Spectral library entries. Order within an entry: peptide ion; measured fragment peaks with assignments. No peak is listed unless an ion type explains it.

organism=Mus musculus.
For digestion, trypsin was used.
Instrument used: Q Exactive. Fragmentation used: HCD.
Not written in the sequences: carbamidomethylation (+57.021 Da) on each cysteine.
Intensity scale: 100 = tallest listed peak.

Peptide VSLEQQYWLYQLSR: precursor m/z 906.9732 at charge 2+
158.093, 6 y1-NH3
159.092, 33 immonium W
159.113, 10 a2
169.097, 16 b2-H2O
173.129, 50 int. SL-CO
175.119, 52 y1
183.113, 7 int. SL-H2O
187.108, 44 b2
201.123, 34 int. SL
215.139, 19 int. LE-CO
240.098, 66 int. EQ-H2O
243.133, 37 int. LE
257.123, 33 int. QQ
258.107, 32 int. EQ
262.150, 51 y2
264.133, 6 int. QY-CO
282.181, 65 b3-H2O
292.129, 25 int. QY
300.194, 7 b3
312.155, 9 int. SLE-H2O
330.165, 20 int. SLE
350.149, 17 int. YW
368.157, 27 int. EQQ-H2O
371.192, 9 int. LEQ
375.234, 43 y3
386.167, 7 int. EQQ
405.214, 9 int. LYQ
420.189, 7 int. QQY
429.235, 16 b4
458.224, 9 int. SLEQ
463.235, 7 int. YWL
503.291, 51 y4
591.292, 7 int. QYWL
649.328, 9 y5-NH3
666.357, 100 y5
779.442, 83 y6
965.520, 100 y7
1128.583, 97 y8
1256.642, 52 y9
1367.662, 8 y10-NH3
1368.675, 10 y10-NH3 13C
1384.697, 48 y10
1513.743, 21 y11
Estimated confidence: 0.99